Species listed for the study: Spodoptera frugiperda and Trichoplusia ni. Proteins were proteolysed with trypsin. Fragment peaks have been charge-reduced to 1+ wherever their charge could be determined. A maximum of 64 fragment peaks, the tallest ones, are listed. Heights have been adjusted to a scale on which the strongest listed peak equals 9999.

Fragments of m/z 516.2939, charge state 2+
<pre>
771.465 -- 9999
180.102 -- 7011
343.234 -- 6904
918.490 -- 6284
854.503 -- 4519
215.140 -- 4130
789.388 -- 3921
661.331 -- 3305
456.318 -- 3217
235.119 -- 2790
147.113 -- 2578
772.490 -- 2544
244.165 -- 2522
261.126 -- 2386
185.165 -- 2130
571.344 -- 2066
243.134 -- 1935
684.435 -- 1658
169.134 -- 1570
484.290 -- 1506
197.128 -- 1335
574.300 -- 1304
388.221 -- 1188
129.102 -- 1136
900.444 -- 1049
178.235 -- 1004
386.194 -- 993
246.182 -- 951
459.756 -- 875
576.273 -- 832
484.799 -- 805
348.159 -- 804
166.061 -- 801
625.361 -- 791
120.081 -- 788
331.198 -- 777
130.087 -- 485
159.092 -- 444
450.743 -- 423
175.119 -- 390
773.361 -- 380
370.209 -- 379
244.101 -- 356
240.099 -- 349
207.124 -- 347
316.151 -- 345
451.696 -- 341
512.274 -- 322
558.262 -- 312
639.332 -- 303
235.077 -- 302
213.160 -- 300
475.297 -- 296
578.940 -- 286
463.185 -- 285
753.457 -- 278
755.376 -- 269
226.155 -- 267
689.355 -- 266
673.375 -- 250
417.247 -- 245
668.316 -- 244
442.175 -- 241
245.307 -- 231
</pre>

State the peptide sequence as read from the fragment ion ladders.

With m/z 516.2939 and charge 2+, the precursor has a neutral mass of 1030.573 Da.

For the y series, read from the C-terminus and start from water plus a proton (19.018):
y1 147.113: +128.095 = K
y2 246.182: +99.069 = V
y3 343.234: +97.052 = P
y4 456.318: +113.084 = L/I
y5 571.344: +115.026 = D
y6 684.435: +113.091 = L/I
y7 771.465: +87.030 = S
y8 918.490: +147.025 = M(+15.99)
Whole peptide (MH+) minus the last y ion: 113.09 = L/I

b ladder (N-terminus first), start = proton (1.007):
b2 261.126: +260.119 = possibly L/I + M(+15.99), or P + Y
b3 348.159: +87.033 = S
b5 576.273: +228.114 = possibly D + L/I, or E + V
b6 689.355: +113.082 = L/I
What is left from the last b ion to MH+ less water: 324.21 = unidentified residues

Answer: the peptide is IM[Oxidation]SLDLPVK, with calculated mass 1030.573 Da. Note that the steps do not separate L from I.

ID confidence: 99%
Assigned peaks:
y1-H2O	129.102
y1-NH3	130.087
y1	147.113
b2-CH4SO	197.128
int(M[Oxidation]S)	235.077
y2	246.182
b2	261.126
int(SLD)	316.151
y3	343.234
b3	348.159
y8-H2O^2	450.743
y4	456.318
y8^2	459.756
int(M[Oxidation]SLD)	463.185
b5-CH4SO	512.274
b5-H2O	558.262
y5	571.344
b5	576.273
b6-CH4SO	625.361
y6	684.435
b6	689.355
y7-H2O	753.457
y7	771.465
y8-CH4SO	854.503
y8	918.490